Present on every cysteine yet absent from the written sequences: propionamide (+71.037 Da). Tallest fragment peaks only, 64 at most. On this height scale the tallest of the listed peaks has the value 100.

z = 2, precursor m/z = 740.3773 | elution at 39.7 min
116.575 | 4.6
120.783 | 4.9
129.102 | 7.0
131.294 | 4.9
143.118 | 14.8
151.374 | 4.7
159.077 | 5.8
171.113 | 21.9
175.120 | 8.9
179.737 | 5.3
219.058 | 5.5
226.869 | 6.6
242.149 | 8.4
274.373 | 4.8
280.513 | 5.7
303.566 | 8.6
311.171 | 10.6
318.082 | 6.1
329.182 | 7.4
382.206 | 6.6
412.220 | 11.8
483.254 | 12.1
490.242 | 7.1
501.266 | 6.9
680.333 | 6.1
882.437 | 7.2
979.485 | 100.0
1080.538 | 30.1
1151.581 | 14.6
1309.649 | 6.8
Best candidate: GLASATPTTSSSMIR 0.99
Mods: none
Chemical formula: C60H106N18O23S
Precursor error: +0.1 ppm
Explained intensity: 77%
Cleavages seen: 8 of 14
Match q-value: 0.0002
Species: Bos taurus
Measured neutral mass: 1478.740 Da
Residues whose order the peaks leave open: G1-L2, S10-I14
What each peak is:
116.575 | 4.6 "?"
120.783 | 4.9 "?"
129.102 | 7.0 "?"
131.294 | 4.9 "?"
143.118 | 14.8 "a2"
151.374 | 4.7 "?"
159.077 | 5.8 "internal-AS"
171.113 | 21.9 "b2"
175.120 | 8.9 "y1"
179.737 | 5.3 "?"
219.058 | 5.5 "?"
226.869 | 6.6 "?"
242.149 | 8.4 "b3"
274.373 | 4.8 "?"
280.513 | 5.7 "?"
303.566 | 8.6 "?"
311.171 | 10.6 "b4-H2O"
318.082 | 6.1 "?"
329.182 | 7.4 "b4"
382.206 | 6.6 "b5-H2O"
412.220 | 11.8 "?"
483.254 | 12.1 "b6-H2O"
490.242 | 7.1 "y9^2+"
501.266 | 6.9 "b6"
680.333 | 6.1 "y6"
882.437 | 7.2 "y8"
979.485 | 100.0 "y9"
1080.538 | 30.1 "y10"
1151.581 | 14.6 "y11"
1309.649 | 6.8 "y13"

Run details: Sample: Bos taurus. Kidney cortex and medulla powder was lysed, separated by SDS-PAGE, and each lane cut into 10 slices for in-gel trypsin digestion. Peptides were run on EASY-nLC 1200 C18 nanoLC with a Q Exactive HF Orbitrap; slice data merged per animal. Experimental condition: strain: German Holstein; material: kidney cortex and medulla; medium: total mixed ration, 15% crude protein. Digestion of the proteins employed trypsin. MS/MS acquired on Q Exactive HF.